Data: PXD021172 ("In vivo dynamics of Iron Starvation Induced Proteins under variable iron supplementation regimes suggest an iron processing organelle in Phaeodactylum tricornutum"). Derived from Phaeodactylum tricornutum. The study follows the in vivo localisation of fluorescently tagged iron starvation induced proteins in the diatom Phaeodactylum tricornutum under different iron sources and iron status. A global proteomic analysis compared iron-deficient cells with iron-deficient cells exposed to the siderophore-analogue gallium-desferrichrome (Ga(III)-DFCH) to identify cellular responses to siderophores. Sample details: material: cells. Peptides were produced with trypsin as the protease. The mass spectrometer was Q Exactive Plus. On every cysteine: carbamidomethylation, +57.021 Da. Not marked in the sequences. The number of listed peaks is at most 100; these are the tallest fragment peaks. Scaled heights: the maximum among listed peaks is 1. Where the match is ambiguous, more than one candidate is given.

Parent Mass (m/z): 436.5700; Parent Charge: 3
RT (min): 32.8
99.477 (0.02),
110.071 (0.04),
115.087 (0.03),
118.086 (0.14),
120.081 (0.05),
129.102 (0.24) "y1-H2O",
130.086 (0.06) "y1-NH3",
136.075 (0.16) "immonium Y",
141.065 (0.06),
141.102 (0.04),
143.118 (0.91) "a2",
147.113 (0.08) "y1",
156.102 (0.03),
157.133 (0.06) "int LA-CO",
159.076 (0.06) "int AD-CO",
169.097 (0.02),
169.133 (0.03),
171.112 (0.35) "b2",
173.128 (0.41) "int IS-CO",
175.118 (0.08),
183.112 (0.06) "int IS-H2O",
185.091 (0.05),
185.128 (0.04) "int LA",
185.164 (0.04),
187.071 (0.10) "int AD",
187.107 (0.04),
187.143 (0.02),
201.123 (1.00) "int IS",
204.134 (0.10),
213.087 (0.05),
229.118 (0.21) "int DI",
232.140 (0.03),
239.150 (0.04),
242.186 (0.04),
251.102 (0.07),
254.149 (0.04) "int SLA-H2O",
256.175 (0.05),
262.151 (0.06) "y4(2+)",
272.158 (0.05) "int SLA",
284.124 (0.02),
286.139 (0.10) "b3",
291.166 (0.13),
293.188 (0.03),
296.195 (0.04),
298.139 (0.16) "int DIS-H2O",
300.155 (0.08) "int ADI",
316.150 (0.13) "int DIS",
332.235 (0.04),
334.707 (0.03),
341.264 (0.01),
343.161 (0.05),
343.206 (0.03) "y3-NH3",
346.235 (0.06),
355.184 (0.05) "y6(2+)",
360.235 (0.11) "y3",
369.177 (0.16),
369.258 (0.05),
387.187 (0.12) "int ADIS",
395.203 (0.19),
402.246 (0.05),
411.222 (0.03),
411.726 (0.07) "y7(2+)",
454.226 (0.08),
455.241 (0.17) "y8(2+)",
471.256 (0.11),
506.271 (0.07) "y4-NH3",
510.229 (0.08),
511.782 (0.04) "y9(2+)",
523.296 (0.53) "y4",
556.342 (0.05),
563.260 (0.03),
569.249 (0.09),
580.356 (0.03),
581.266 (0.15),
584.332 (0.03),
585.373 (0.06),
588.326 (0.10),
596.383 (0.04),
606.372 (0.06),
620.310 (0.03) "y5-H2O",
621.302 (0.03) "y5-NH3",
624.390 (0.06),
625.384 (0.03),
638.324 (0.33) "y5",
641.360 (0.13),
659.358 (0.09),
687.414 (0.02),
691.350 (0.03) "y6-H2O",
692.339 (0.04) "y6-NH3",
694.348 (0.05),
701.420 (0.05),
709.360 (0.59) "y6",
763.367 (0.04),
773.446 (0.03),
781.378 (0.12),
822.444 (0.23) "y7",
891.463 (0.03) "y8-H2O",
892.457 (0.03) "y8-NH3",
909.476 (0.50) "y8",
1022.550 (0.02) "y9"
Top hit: VADISLADYGRK - 98%
Calculated monoisotopic mass: 1306.6881 Da
Precursor mass error: +0.0 ppm
Cleavages seen: 9 of 11
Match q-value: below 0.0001
Protein's organism: Phaeodactylum tricornutum
Measured neutral mass: 1306.688 Da
Order not fixed by the main ion series: V1-A2, G10-R11
Probably co-isolated: DPAWINR, 2+, precursor 436.22. Ions: y1 175.118, b2 213.087, b3 284.124, y3 402.246, y4 588.326, y5 659.358